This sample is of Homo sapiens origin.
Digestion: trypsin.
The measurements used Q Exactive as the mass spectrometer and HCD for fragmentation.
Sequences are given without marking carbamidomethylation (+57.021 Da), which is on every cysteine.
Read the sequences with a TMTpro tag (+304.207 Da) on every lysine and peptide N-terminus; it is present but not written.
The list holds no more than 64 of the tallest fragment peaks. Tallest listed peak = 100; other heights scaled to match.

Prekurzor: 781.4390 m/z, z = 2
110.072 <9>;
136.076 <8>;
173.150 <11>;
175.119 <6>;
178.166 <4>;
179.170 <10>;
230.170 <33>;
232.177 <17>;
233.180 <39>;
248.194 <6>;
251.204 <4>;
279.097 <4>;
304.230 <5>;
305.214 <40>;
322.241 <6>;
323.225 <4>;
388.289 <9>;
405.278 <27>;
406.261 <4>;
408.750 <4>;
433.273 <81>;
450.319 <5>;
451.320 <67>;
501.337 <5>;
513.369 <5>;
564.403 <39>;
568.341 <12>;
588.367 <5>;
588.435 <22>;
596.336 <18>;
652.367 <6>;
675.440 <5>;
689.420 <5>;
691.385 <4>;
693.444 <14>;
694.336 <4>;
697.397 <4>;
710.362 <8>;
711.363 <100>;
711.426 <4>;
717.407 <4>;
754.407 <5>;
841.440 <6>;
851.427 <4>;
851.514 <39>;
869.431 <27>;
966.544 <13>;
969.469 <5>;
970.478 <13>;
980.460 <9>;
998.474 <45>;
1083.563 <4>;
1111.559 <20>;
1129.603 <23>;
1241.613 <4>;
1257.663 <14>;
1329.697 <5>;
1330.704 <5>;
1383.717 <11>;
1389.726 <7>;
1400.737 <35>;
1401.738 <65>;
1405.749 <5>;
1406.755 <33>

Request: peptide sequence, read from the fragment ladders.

Neutral mass 1560.863 Da (precursor m/z 781.4390, 2+).

The y series is read from the C-terminus and starts from water plus a proton (19.018):
y1 451.320: +432.302 = K(+304.21)
y2 564.403: +113.083 = L/I
y3 693.444: +129.041 = E
y5 851.514: +158.070 = a gap that fits A + S, or G + T (order open)
y6 966.544: +115.030 = D
y7 1129.603: +163.059 = Y
The gap from the last y ion to the whole peptide (MH+) is 432.27, which corresponds to Q with the terminal +304.21

b-ion series, N-terminus onward, starting at 1.007 (a proton):
b1 433.273: +432.266 = Q with the terminal +304.21
b2 596.336: +163.063 = Y
b3 711.363: +115.027 = D
b5 869.431: +158.068 = a gap that fits A + S, or G + T (order open)
b6 998.474: +129.043 = E
b7 1111.559: +113.085 = L/I
From the end of the b ladder to the whole peptide (MH+, less water): 432.30 = K(+304.21)

These steps get as far as QYD<gap 158.068>ELK, leaving the gaps open. L = Leu or Ile.

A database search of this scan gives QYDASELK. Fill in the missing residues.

- AS: calculated 158.069, observed 158.068
The whole peptide comes to 1560.864 Da, against 1560.863 measured.

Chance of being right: 0.99
Peaks accounted for:
b3 711.36
b1 433.27
y1 451.32
b6 998.47
whole tag 305.21
y2 564.40
y5 851.51
a1 405.28
b5 869.43
y7 1129.60
b7 1111.56
b2 596.34
y3 693.44
a6 970.48
y6 966.54
a2 568.34
b6-H2O 980.46
Imm-Y 136.08
a5 841.44
y3-H2O 675.44
b5-H2O 851.43
a7 1083.56
b3-NH3 694.34
internal YD 279.10